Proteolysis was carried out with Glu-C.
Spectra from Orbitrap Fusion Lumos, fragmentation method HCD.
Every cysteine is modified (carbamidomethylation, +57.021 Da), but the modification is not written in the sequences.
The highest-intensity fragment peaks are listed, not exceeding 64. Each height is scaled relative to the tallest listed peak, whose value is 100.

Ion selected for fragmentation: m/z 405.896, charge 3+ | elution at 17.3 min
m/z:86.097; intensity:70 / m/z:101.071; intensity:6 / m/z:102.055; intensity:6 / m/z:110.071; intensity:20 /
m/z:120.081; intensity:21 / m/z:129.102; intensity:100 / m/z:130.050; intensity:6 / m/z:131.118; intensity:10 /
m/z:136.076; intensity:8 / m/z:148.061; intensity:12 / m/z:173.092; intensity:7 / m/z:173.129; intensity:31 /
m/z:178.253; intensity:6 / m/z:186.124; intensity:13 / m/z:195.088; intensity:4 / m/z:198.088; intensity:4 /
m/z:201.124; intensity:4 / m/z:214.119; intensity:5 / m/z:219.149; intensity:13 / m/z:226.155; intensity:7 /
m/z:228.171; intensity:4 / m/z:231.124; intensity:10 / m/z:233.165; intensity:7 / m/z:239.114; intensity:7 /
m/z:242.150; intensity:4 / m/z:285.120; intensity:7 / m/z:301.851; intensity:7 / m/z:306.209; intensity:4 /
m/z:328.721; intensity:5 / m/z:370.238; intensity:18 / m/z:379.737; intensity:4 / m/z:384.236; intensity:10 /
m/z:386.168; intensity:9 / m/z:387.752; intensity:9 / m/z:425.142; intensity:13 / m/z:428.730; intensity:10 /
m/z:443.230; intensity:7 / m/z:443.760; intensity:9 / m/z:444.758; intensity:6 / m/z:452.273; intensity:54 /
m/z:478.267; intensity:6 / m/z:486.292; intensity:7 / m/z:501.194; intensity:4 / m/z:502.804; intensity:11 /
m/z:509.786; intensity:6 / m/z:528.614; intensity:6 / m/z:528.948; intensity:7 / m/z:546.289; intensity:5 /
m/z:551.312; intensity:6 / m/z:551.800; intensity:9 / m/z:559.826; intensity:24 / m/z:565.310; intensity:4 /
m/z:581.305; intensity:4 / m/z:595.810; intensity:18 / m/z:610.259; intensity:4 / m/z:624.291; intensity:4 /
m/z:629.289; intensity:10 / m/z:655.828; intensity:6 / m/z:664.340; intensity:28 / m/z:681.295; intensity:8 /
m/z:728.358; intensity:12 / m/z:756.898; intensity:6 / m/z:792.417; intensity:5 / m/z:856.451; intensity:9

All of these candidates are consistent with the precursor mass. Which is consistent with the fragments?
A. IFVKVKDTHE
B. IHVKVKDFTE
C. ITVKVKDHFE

Answer A: IFVKVKDTHE. Ion matches (b and y): 10 for A, 2 for B and 2 for C.

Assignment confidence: 99%
Peak annotations:
86.10	imm(L/I)
102.06	imm(E)
110.07	imm(H)
120.08	imm(F)
130.05	y1-H2O
148.06	y1
233.17	a2
285.12	y2
386.17	y3
428.73	y7++
478.27	y8++
501.19	y4
551.80	y9++
629.29	y5
728.36	y6
856.45	y7